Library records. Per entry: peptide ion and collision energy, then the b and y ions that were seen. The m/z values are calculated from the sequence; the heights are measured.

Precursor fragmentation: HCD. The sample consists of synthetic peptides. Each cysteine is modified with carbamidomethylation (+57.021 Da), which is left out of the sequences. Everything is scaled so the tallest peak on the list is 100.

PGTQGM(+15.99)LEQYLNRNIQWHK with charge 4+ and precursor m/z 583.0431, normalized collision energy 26
147.113	6	y1
155.081	2	b2
256.129	2	b3
284.172	4	y2
356.200	1	y5++
384.188	17	b4
441.209	17	b5
457.914	6	y10+++
470.251	6	y3
491.272	3	y7++
500.600	4	y11+++
543.615	4	y12+++
548.294	15	y8++
581.309	7	y13+++
588.245	46	b6
598.310	4	y4
604.836	38	y9++
630.321	2	y14+++
649.328	4	y15+++
686.368	63	y10++
692.014	4	y16+++
701.329	31	b7
725.697	2	y17+++
744.704	2	y18+++
750.397	100	y11++
814.918	32	y12++
830.371	12	b8
871.460	16	y13++
958.430	5	b9

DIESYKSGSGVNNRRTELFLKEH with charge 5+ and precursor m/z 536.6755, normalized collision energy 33
156.077	100	y1
207.111	1	y3++
229.118	25	b2
263.653	1	y4++
285.119	10	y2
337.187	1	y5++
358.161	2	b3
393.729	1	y6++
413.214	3	y3
445.193	1	b4
519.615	1	y12+++
526.298	2	y4
571.645	2	y14+++
600.655	4	y15+++
619.662	14	y16+++
631.973	1	b17+++
648.673	56	y17+++
669.668	1	b18+++
673.367	1	y5
691.371	21	y18+++
718.691	1	b19+++
745.726	7	y19+++
774.737	2	y20+++
786.451	1	y6
928.990	1	y16++
972.506	1	y17++

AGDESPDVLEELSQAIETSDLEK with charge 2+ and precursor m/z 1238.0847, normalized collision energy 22
147.113	7	y1
276.155	10	y2
373.135	3	b4
389.239	12	y3
460.167	23	b5
504.266	14	y4
591.298	25	y5
672.247	9	b7
692.346	44	y6
771.316	58	b8
821.389	99	y7
884.400	43	b9
934.473	39	y8
1005.510	67	y9
1008.505	100	y18++
1013.442	30	b10
1052.021	40	y19++
1116.542	21	y20++
1133.568	25	y10
1142.485	28	b11
1174.055	7	y21++
1202.566	3	y22++
1220.600	96	y11
1255.569	60	b12
1333.685	30	y12
1342.601	18	b13
1462.727	26	y13
1470.659	26	b14
1541.697	21	b15
1591.770	35	y14
1654.781	33	b16
1704.854	26	y15
1783.823	9	b17
1884.871	5	b18

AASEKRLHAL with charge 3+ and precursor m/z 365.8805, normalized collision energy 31
132.102	62	y1
143.081	64	b2
203.139	66	y2
340.198	29	y3
369.243	50	y6++
433.764	67	y7++
447.251	80	b8++
477.280	100	y8++
482.770	21	b9++
512.799	70	y9++
609.383	34	y5
737.478	74	y6
866.521	24	y7